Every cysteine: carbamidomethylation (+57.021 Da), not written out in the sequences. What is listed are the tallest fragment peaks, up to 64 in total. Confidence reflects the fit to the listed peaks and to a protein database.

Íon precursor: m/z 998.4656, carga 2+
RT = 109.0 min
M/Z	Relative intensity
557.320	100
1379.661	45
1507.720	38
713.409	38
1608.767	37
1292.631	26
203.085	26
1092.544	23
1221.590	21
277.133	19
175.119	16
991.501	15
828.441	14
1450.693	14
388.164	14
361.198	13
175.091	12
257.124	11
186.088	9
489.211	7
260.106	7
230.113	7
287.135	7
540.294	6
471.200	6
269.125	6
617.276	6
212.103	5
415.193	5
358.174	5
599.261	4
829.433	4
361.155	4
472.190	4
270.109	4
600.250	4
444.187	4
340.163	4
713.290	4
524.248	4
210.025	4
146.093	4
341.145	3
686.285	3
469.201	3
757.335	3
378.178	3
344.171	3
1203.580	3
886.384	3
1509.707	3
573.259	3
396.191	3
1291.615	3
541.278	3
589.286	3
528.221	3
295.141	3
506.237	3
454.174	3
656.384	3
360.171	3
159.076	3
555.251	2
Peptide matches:
  MAGQTGASAETYDGVPVWR (firm)
Modifications: none | Calculated mass: 1994.9156 Da | Precursor mass error: +0.5 ppm | Matched intensity: 86% | Bonds covered: 16 of 18 | Source protein: Large ribosomal subunit protein uL3m (LtaPh_2900300, A0A640KS05) | Protein's organism: Leishmania tarentolae | Measured neutral mass: 1994.917 Da
Fragment ions: 159.076 [int TG], 175.091 [a2], 175.119 [y1], 186.088 [int GQ], 203.085 [b2], 212.103 [int QT-H2O], 230.113 [int QT], 257.124 [int AGQ], 260.106 [b3], 269.125 [int GQT-H2O], 287.135 [int GQT], 344.171 [y2-NH3], 358.174 [int AGQT], 360.171 [a4], 361.198 [y2], 388.164 [b4], 471.200 [b5-H2O], 472.190 [b5-NH3], 489.211 [b5], 528.221 [b6-H2O], 540.294 [y4-NH3], 557.320 [y4], 599.261 [b7-H2O], 600.250 [b7-NH3], 617.276 [b7], 656.384 [y5], 686.285 [b8-H2O], 713.409 [y6], 757.335 [b9-H2O], 828.441 [y7], 886.384 [b10-H2O], 991.501 [y8], 1092.544 [y9], 1203.580 [y10-H2O], 1221.590 [y10], 1292.631 [y11], 1379.661 [y12], 1450.693 [y13], 1507.720 [y14], 1608.767 [y15]

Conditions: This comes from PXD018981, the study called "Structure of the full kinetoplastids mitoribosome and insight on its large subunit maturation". Species in the dataset: Leishmania tarentolae and Trypanosoma cruzi cruzi. The digesting enzyme was trypsin. The peptides were measured on Q Exactive.